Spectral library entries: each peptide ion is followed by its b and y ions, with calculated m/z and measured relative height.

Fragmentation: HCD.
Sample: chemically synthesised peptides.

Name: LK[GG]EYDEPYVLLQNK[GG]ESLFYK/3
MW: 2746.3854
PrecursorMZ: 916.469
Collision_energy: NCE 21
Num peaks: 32
147.113 7 y1
310.176 21 y2
356.229 32 b2
457.245 18 y3
485.272 17 b3
570.329 6 y4
576.764 10 b8 2+
626.298 24 b9 2+
635.825 6 y9 2+
657.361 13 y5
682.840 18 b10 2+
692.367 23 y10 2+
739.382 10 b11 2+
748.909 15 y11 2+
786.403 14 y6
798.443 9 y12 2+
892.405 8 b6
928.501 15 y14 2+
993.023 14 y15 2+
1046.023 10 b15 2+
1050.536 17 y16 2+
1132.068 32 y17 2+
1146.081 9 b17 2+
1152.521 13 b8
1196.589 100 y18 2+
1219.616 23 b18 2+
1251.589 26 b9
1270.643 25 y9
1301.147 12 b19 2+
1364.673 11 b10
1383.727 15 y10
1496.811 8 y11

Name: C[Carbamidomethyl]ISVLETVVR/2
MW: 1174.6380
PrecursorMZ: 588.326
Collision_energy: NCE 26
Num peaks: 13
175.119 3 y1
274.122 32 b2
274.187 2 y2
361.154 11 b3
373.256 1 y3
460.222 3 b4
474.303 7 y4
573.307 2 b5
603.346 17 y5
716.430 38 y6
815.499 15 y7
902.531 100 y8
1015.615 2 y9

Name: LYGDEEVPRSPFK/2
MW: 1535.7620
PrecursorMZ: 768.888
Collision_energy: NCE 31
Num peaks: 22
147.113 23 y1
277.155 20 b2
334.176 6 b3
391.234 3 y3
449.203 9 b4
478.266 6 y4
544.790 11 y9 2+
602.304 6 y10 2+
622.301 3 b11 2+
630.815 29 y11 2+
707.288 9 b6
712.346 49 y12 2+
731.420 100 y6
806.357 3 b7
830.488 26 y7
959.531 23 y8
1088.573 23 y9
1146.543 6 b10
1203.600 9 y10
1260.622 69 y11
1390.664 3 b12
1423.685 6 y12

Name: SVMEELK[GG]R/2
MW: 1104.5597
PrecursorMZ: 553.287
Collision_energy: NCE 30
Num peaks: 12
175.119 11 y1
187.108 41 b2
318.148 7 b3
417.257 10 y2
447.191 3 b4
460.237 36 y6 2+
509.771 1 y7 2+
530.341 20 y3
576.233 1 b5
659.383 47 y4
788.426 69 y5
919.467 100 y6

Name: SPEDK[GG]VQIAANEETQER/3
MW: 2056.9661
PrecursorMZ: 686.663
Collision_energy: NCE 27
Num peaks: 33
175.119 9 y1
185.092 12 b2
304.162 7 y2
314.135 7 b3
385.688 6 b6 2+
429.162 7 b4
432.220 10 y3
449.717 25 b7 2+
453.202 8 y7 2+
488.720 5 y8 2+
506.259 17 b8 2+
524.239 4 y9 2+
533.268 39 y4
541.777 19 b9 2+
577.296 10 b10 2+
580.781 3 y10 2+
634.318 4 b11 2+
662.310 62 y5
671.299 11 b5
698.839 7 b12 2+
770.368 18 b6
791.353 52 y6
872.927 2 y14 2+
898.427 44 b7
905.396 94 y7
937.448 2 y15 2+
976.433 100 y8
1011.511 16 b8
1047.470 67 y9
1082.548 11 b9
1153.585 9 b10
1160.554 17 y10
1288.613 4 y11

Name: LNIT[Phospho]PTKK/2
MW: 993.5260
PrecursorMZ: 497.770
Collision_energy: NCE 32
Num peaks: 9
147.113 48 y1
228.134 100 b2
275.208 23 y2
441.228 18 y7 2+
473.308 49 y4
654.322 18 y5
767.406 38 y6
848.428 11 b7
881.449 33 y7

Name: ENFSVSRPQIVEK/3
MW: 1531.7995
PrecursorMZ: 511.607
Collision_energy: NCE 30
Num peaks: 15
147.113 17 y1
244.093 15 b2
276.155 15 y2
357.213 2 y6 2+
375.224 6 y3
391.161 2 b3
435.264 7 y7 2+
478.780 82 y8 2+
488.308 3 y4
528.314 73 y9 2+
571.830 100 y10 2+
645.364 45 y11 2+
702.386 7 y12 2+
713.419 9 y6
956.552 2 y8